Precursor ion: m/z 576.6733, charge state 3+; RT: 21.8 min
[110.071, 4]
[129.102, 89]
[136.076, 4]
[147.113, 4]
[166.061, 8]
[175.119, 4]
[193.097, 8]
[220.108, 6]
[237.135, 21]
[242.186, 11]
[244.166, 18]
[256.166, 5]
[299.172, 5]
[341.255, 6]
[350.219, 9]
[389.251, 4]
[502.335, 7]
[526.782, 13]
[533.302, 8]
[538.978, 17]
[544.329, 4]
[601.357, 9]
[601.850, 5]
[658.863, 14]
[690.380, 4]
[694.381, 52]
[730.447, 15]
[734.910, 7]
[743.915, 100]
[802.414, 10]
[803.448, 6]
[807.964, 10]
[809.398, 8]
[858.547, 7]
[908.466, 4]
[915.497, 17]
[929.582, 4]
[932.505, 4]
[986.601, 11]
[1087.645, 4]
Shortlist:
1) LKVADNTGAKEVLTIR [99%]
Calculated monoisotopic mass: 1726.9941 Da; Explained intensity: 51%; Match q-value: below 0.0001; Protein: Large ribosomal subunit protein uL14 (rplN, F0RF02); Position in protein: 8-23; Measured neutral mass: 1726.998 Da; Order not fixed by the main ion series: D5-N6, E11-V12, T14-I15
Peak labels: 175.119 y1, 389.251 y3, 502.335 y4, 730.447 y6, 858.547 y7, 929.582 y8, 986.601 y9, 1087.645 y10, 544.329 y10++, 658.863 y12++, 694.381 y13++, 743.915 y14++, 807.964 y15++, 538.978 y15+++, 242.186 b2, 341.255 b3, 734.910 y14-H2O++
Likely interfering peptide: VHIVNMDVPK [z=2] - 147.113 y1, 237.135 b2, 244.166 y2, 350.219 b3, 802.414 y7, 809.398 b7, 908.466 b8, 915.497 y8

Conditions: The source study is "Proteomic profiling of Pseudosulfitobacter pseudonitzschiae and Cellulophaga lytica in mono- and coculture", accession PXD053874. The study's record names Cellulophaga lytica and Pseudosulfitobacter pseudonitzschiae. Experimental condition: material: cells from agar colonies; medium: RMAR agar (1.2% agar). Peptides were produced with trypsin as the protease. Data were collected with HCD fragmentation on Orbitrap Exploris 480.